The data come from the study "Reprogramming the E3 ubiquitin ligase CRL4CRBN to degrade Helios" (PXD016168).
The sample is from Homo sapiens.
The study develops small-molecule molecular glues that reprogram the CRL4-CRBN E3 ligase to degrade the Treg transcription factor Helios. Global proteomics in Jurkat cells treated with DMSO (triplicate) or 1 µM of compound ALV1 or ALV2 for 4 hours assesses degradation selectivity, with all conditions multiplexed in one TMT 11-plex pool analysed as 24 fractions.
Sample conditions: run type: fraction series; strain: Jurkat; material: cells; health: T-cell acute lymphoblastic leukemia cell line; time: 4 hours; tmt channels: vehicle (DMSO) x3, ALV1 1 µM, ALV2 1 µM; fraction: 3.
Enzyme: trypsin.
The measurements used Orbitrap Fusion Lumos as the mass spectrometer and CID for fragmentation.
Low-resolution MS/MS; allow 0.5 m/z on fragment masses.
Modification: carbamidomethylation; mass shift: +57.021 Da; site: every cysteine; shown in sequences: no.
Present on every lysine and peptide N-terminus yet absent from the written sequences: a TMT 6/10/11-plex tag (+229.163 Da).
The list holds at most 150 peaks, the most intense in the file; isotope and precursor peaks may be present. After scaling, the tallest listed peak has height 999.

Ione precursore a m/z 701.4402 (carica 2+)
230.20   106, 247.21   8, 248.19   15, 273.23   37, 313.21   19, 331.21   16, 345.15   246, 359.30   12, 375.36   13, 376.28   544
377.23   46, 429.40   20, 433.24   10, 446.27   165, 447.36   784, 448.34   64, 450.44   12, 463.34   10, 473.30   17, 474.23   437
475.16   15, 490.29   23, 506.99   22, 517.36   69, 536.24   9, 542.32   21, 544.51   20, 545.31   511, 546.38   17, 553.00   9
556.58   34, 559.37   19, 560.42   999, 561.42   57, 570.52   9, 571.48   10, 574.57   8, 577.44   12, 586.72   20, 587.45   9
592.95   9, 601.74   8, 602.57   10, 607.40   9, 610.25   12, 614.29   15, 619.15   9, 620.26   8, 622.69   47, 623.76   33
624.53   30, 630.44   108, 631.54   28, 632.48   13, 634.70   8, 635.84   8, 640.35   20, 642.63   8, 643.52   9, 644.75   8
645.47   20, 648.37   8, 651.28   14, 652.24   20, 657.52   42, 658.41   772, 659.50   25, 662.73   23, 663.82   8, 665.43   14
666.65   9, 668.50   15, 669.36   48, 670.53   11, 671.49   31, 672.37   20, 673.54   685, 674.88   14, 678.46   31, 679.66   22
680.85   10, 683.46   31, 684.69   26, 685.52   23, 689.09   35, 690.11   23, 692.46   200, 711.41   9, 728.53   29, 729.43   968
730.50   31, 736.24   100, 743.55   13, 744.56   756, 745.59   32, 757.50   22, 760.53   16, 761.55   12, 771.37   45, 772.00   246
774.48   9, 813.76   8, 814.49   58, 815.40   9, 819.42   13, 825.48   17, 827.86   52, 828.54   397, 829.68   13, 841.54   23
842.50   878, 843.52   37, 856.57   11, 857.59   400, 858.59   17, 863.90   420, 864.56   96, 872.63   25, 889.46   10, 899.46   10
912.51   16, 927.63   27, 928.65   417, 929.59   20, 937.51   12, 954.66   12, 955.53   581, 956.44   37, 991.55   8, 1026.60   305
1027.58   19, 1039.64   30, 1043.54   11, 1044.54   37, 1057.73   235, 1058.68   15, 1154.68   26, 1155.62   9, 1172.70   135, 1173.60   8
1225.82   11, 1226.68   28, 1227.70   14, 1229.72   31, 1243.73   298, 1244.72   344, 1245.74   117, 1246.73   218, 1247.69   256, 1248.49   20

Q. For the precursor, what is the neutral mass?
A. Evaluating 2 × (m/z − 1.00728) gives 1400.866 Da.

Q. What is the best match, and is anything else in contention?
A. DEALAILAK - 99%

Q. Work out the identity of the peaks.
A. y3 560.42; b5 729.43; b6 842.50; y2 447.36; b4 658.41; y5 744.56; y4 673.54; b7 955.53; y1 376.28; b3 545.31; b2 474.23; y7 928.65; y6 857.59; b8 1026.60; b1 345.15; y8 1057.73; parent-H2O++ 692.46; a2 446.27; a4 630.44; a3 517.36; y2 iso1 448.34; a6 814.49; y3 iso1 561.42; y1 iso1 377.23; b7 iso1 956.44; b6 iso1 843.52; y5 iso1 745.59; b5 iso1 730.50; y8-H2O 1039.64; a7 927.63; b4 iso1 659.50; y3-H2O 542.32; y7 iso1 929.59; b8 iso1 1027.58; b3 iso1 546.38; y6 iso1 858.59; y8 iso1 1058.68; b2 iso1 475.16

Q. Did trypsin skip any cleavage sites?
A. No, none.

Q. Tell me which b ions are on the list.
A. b1, b2, b3, b4, b5, b6, b7 and b8.

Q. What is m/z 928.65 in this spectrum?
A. For m/z 928.65, the assignment is y7: the last 7 residues (ALAILAK), charge 1+.